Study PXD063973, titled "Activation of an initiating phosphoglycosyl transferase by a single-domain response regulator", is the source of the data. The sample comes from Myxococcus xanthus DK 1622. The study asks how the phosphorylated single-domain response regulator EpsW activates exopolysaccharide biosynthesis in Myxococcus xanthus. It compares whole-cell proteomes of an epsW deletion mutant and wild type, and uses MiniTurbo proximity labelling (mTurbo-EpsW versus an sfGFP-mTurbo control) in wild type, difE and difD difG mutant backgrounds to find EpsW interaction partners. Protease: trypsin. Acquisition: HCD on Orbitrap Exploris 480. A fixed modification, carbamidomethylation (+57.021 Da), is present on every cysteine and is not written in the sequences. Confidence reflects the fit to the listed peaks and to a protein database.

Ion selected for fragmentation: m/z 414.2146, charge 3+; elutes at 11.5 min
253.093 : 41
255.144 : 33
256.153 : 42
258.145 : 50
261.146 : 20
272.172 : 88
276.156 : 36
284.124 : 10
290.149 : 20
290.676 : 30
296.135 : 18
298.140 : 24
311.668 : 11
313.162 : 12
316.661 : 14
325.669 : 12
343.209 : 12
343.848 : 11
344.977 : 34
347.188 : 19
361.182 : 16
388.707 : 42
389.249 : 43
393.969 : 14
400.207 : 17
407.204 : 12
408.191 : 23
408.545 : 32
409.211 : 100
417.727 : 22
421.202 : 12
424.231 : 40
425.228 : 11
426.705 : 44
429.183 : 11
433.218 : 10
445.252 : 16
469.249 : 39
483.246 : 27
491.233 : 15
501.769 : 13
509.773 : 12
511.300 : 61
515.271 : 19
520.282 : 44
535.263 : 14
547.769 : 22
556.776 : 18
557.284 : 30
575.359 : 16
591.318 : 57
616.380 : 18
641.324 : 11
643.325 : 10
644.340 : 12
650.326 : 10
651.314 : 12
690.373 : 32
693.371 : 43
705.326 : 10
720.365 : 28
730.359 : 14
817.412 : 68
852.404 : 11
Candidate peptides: no confident match
Neutral mass: 1239.622 Da